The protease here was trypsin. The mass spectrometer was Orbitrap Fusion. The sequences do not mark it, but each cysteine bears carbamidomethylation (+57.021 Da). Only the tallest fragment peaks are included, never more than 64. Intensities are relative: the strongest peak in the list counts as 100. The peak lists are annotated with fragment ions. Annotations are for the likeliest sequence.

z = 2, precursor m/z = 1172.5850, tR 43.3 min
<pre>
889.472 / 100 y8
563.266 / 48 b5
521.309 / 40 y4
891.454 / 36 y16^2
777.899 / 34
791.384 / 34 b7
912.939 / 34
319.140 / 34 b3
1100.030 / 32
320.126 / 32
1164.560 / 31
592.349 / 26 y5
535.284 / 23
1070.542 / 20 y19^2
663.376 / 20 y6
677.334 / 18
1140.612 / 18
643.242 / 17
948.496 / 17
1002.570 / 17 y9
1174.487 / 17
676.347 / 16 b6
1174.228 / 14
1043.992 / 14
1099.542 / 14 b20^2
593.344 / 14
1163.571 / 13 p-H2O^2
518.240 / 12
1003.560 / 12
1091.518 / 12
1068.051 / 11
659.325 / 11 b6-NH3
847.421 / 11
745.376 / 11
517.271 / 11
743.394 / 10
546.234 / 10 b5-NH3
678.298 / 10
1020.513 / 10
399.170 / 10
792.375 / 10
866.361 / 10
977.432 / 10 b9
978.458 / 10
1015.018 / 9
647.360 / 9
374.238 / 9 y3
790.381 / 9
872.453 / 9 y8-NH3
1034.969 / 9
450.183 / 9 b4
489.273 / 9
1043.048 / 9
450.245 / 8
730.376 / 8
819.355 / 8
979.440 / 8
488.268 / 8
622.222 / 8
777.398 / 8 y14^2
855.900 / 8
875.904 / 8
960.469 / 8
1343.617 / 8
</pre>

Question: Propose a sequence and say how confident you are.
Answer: GFNMIIDGELDHLPEAAFNLK
Confidence: 0.99
Competing matches: -